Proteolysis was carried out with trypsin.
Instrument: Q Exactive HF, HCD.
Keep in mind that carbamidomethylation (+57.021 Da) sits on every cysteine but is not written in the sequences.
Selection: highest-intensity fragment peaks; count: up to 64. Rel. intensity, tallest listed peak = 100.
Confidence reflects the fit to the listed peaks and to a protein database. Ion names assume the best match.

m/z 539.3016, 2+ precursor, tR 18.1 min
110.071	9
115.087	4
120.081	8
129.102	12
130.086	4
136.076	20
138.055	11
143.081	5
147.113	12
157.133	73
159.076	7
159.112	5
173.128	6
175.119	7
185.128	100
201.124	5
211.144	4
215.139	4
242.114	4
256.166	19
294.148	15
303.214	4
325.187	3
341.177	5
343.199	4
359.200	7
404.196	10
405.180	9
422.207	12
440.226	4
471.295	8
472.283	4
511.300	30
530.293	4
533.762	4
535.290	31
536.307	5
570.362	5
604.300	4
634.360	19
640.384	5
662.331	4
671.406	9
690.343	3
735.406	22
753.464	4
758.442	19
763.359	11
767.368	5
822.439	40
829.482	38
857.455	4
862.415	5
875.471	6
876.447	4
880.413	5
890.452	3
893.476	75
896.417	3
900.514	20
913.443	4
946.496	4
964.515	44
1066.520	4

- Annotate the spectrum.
  147.113,y1 +K
294.148,y2 +M[+15.9949]
422.207,y3 +Q
535.290,y4 +L
634.360,y5 +V
735.406,y6 +T
822.439,y7 +S
893.476,y8 +A
964.515,y9 +A
185.128,b2 +IA
256.166,b3 +A
343.199,b4 +S
129.102,y1-H2O
130.086,y1-NH3
404.196,y3-H2O
405.180,y3-NH3
471.295,y4-CH4SO
570.362,y5-CH4SO
671.406,y6-CH4SO
359.200,y6-H2O 2+
758.442,y7-CH4SO
829.482,y8-CH4SO
875.471,y8-H2O
876.447,y8-NH3
900.514,y9-CH4SO
946.496,y9-H2O
325.187,b4-H2O
157.133,a2
530.293,precursor-H2O 2+
115.087,int AA-CO
143.081,int AA
159.076,int AS
173.128,int TV-CO
201.124,int TV

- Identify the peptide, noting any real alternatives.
  IAASTVLQM[+15.9949]K
Probability correct: 0.99